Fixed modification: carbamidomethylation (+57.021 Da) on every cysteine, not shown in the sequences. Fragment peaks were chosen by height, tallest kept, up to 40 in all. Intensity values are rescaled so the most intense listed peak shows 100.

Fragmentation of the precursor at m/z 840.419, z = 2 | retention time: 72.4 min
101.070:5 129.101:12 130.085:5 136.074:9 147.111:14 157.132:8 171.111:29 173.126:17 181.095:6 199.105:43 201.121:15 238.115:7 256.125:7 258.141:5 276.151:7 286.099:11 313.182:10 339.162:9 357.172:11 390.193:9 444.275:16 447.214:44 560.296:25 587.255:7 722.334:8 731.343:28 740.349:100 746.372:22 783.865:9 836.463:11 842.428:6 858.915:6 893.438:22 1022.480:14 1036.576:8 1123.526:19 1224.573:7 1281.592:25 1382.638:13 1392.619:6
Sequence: LSPTGTTEFWLGNEK
Posterior probability: 0.99
Modifications: none
Bond coverage: 14 of 14
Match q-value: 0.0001
Protein: Fibrinogen gamma chain (FGG, P02679)
Location: 244-258
Organism: Homo sapiens
Marked peaks:
y1-H2O 129.101
y1-NH3 130.085
y1 147.111
internal LG 171.111
a2 173.126
internal PT-H2O 181.095
internal PT 199.105
b2 201.121
internal PTG-H2O 238.115
internal PTG 256.125
y2-H2O 258.141
y2 276.151
internal PTGT 357.172
y3 390.193
y4 447.214
y5 560.296
internal PTGTTE 587.255
y13-H2O^2+ 731.343
y13^2+ 740.349
y6 746.372
y14^2+ 783.865
y7 893.438
y8 1022.480
y9 1123.526
y10 1224.573
y11 1281.592
y12 1382.638

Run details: This one is from Homo sapiens. Enzyme used for proteolysis: trypsin. The instrument was Q Exactive, and the fragmentation method was HCD.